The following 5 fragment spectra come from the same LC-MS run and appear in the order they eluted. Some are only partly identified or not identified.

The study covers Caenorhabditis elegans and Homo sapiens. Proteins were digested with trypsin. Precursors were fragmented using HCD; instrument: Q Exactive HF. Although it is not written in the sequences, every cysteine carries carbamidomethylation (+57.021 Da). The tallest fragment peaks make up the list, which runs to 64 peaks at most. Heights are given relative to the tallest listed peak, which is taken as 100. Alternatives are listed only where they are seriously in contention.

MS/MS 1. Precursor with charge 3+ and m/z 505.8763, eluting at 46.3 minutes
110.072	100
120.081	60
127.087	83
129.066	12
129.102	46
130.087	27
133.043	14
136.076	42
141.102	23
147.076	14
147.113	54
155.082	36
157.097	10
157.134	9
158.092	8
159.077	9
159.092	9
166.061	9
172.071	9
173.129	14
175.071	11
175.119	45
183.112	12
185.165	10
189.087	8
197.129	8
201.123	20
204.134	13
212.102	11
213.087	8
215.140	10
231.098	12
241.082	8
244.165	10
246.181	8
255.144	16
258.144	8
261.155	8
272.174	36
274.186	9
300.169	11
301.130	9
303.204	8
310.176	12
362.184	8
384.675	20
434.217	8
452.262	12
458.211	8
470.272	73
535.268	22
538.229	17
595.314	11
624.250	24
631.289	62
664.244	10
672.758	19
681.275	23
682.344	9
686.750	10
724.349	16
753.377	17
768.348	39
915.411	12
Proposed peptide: unassigned

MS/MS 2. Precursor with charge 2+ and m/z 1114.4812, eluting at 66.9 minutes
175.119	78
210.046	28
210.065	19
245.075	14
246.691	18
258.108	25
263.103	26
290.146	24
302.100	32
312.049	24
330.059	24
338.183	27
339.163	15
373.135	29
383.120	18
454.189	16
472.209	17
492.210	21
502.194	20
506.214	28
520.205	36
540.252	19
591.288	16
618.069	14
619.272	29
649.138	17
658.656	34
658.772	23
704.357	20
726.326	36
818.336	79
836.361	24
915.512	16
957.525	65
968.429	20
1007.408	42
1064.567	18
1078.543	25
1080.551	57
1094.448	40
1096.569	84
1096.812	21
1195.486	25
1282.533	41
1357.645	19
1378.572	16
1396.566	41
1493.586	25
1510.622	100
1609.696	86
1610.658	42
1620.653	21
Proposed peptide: FDEGAVVNNSTSGGGW[Oxidation]QSEDR
Estimated probability: 70%
What each peak is: y1 = 175.12; internal-DE = 245.08; internal-EGA = 258.11; b2 = 263.10; y2 = 290.15; internal-DEG = 302.10; internal-DEGA = 373.14; a5 = 492.21; b5-H2O = 502.19; y4 = 506.21; b5 = 520.21; b6 = 619.27; y6-H2O = 818.34; y6 = 836.36; y9 = 1007.41; y10 = 1094.45; y11 = 1195.49; y12 = 1282.53; y13-H2O = 1378.57; y13 = 1396.57; y14-NH3 = 1493.59; y14 = 1510.62; y15 = 1609.70

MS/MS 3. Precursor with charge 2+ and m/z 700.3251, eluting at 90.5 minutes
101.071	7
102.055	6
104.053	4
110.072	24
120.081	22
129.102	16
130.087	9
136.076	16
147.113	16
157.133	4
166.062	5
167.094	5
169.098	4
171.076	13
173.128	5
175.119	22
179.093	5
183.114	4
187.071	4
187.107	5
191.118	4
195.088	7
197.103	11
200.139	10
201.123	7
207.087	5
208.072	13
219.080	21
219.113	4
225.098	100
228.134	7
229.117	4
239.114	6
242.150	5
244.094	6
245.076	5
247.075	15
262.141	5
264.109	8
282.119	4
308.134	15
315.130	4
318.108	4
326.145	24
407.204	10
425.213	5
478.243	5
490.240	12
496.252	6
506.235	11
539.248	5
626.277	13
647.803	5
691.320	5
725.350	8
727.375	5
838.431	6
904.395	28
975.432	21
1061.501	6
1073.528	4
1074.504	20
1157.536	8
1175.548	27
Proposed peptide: SHTVAPWDW[Oxidation]ER
Estimated probability: 30%
Competing matches: SHTVAPW[Oxidation]DWER (30%); SHTVAP[Oxidation]WDWER (10%)
What each peak is, assuming the first: imm(E) = 102.06; imm(H) = 110.07; internal-AP = 169.10; internal-TV-CO = 173.13; y1 = 175.12; internal-TV-H2O = 183.11; a2 = 197.10; internal-TV = 201.12; b2-H2O = 207.09; b2 = 225.10; internal-HT = 239.11; b3-H2O = 308.13; internal-DW[Oxidation] = 318.11; b3 = 326.15; b4-H2O = 407.20; b4 = 425.21; b5-H2O = 478.24; b5 = 496.25; y3 = 506.24; y10-H2O²⁺ = 647.80; parent-H2O²⁺ = 691.32; y6 = 904.40; y7 = 975.43; y8 = 1074.50; y9-H2O = 1157.54; y9 = 1175.55

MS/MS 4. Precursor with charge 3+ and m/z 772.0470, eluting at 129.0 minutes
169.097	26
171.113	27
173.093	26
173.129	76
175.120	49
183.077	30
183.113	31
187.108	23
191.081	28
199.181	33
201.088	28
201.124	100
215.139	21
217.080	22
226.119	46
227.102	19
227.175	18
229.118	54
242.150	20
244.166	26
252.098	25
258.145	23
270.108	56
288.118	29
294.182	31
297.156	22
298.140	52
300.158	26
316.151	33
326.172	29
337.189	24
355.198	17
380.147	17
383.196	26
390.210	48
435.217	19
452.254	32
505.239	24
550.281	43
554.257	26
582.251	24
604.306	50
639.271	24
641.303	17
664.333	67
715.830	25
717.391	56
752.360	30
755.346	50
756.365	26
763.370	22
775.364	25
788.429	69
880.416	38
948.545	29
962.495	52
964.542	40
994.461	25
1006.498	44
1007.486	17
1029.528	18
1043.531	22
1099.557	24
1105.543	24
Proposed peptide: VFHQENPQASAVW[Dioxidation]AIVDSQR
Estimated probability: 90%
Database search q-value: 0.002
What each peak is: y1 = 175.12; internal-SAV = 258.15; internal-PQA = 297.16; y3 = 390.21; y4 = 505.24; y5 = 604.31; b5 = 641.30; y6 = 717.39; b6 = 755.35; y7 = 788.43; y8 = 1006.50

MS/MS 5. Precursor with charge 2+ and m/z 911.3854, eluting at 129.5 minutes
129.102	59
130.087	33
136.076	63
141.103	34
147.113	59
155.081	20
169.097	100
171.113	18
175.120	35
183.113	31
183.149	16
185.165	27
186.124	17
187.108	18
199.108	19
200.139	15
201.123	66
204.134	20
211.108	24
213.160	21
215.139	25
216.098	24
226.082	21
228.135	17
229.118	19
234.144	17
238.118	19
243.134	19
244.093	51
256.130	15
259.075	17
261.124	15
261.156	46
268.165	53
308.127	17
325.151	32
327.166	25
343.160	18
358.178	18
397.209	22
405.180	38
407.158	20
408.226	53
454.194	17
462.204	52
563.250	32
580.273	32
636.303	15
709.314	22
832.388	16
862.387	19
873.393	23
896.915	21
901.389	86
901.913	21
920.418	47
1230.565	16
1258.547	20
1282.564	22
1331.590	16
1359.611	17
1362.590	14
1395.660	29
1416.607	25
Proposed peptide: EVNEYLM[Oxidation]W[Dioxidation]EGDFGGK
Estimated probability: 85%
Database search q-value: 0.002
What each peak is: y1-H2O = 129.10; y1-NH3 = 130.09; imm(Y) = 136.08; y1 = 147.11; y2-H2O = 186.12; y2-NH3 = 187.11; a2 = 201.12; y2 = 204.13; b2-H2O = 211.11; b2 = 229.12; y3 = 261.16; b3-H2O = 325.15; b3 = 343.16; internal-NEY = 407.16; y4 = 408.23; b4-H2O = 454.19; y6-NH3 = 563.25; y6 = 580.27; y7 = 709.31